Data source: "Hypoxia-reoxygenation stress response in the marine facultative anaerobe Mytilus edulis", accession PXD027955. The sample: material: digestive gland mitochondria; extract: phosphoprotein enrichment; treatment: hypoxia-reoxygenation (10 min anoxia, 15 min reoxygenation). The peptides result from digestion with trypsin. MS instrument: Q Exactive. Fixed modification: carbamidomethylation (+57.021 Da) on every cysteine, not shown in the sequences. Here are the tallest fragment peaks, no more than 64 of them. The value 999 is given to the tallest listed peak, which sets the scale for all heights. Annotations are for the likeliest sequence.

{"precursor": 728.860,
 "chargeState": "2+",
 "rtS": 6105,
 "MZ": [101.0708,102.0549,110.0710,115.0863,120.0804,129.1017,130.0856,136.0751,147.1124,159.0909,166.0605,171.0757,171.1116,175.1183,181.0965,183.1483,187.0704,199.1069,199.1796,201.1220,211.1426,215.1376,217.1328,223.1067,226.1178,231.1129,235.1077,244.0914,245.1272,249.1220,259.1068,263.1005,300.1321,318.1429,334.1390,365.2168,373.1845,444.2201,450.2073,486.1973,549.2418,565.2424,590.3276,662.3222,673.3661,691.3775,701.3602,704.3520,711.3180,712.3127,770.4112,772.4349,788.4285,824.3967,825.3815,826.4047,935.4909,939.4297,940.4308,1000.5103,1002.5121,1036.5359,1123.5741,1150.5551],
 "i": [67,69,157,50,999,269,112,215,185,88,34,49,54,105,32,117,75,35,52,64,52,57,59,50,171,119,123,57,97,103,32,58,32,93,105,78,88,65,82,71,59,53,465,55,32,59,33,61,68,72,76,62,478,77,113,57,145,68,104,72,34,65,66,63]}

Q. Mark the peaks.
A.
m/z 101.0708: immonium Q
m/z 120.0804: immonium F
m/z 129.1017: y1-H2O
m/z 130.0856: y1-NH3
m/z 147.1124: y1
m/z 171.1116: int PT-CO
m/z 181.0965: int PT-H2O
m/z 187.0704: b2
m/z 199.1069: int PT
m/z 201.1220: y2-NH3
m/z 217.1328: int FP-CO
m/z 226.1178: int PQ
m/z 231.1129: int TF-H2O
m/z 235.1077: int FS
m/z 245.1272: int FP
m/z 249.1220: int TF
m/z 263.1005: int DF
m/z 334.1390: b3
m/z 365.2168: y3
m/z 373.1845: int PQF
m/z 444.2201: int PQFA
m/z 590.3276: y5
m/z 673.3661: y6-H2O
m/z 691.3775: y6
m/z 770.4112: y7-H2O
m/z 788.4285: y7
m/z 935.4909: y8
m/z 1036.5359: y9
m/z 1123.5741: y10

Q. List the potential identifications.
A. ADFSTFPTPQFAK
Posterior probability: 0.99
Close rivals: n/a

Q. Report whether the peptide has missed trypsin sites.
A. Count: 0.

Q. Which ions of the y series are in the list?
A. y1, y3, y5, y6, y7, y8, y9 and y10.

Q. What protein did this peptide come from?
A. Dynactin subunit 1 (MEDL_2336, A0A8S3PUC1), residues 1281 to 1293 (shared; other genes: 1).

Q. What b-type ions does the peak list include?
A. b2 and b3.